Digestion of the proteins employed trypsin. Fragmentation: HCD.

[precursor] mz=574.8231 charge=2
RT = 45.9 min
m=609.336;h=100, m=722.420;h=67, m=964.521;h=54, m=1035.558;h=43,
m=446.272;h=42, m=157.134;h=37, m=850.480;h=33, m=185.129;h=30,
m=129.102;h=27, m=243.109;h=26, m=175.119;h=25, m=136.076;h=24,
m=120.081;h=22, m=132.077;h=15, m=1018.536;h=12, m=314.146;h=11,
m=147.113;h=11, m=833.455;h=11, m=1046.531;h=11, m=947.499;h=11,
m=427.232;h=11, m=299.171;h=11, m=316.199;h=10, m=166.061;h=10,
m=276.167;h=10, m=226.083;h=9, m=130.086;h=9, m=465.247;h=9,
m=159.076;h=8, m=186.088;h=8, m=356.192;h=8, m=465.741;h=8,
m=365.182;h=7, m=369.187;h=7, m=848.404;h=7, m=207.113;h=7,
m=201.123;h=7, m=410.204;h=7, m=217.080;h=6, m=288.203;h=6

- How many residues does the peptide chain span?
  Peptide length = 10 residues.

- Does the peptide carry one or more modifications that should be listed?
  No, none to report.

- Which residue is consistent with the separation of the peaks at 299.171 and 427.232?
  Gap of 128.061 observed, consistent with residue mass 128.059 for glutamine (Q).

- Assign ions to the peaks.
  Imm-Y (136.076) | a2 (157.134) | y1 (175.119) | b2 (185.129) | AN internal (186.088) | NQ internal (243.109) | y2 (276.167) | b3 (299.171) | ANQ internal (314.146) | NQL internal (356.192) | b4-NH3 (410.204) | b4 (427.232) | y4 (446.272) | y5 (609.336) | y6 (722.420) | y7-NH3 (833.455) | y7 (850.480) | y8-NH3 (947.499) | y8 (964.521) | y9-NH3 (1018.536) | y9 (1035.558)

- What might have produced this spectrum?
  IANQLYGLTR (prob. 99%)

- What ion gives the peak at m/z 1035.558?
  m/z: 1035.558 | Ion: y9 | Description: the last 9 residues (ANQLYGLTR), charge 1+

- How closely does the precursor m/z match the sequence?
  The mass error is -2.9 ppm, as the calculated m/z is 574.8248.

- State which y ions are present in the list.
  y1, y2, y4, y5, y6, y7, y8 and y9.

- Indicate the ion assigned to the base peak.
  The peak at m/z 609.336 is y5: the last 5 residues (YGLTR), charge 1+.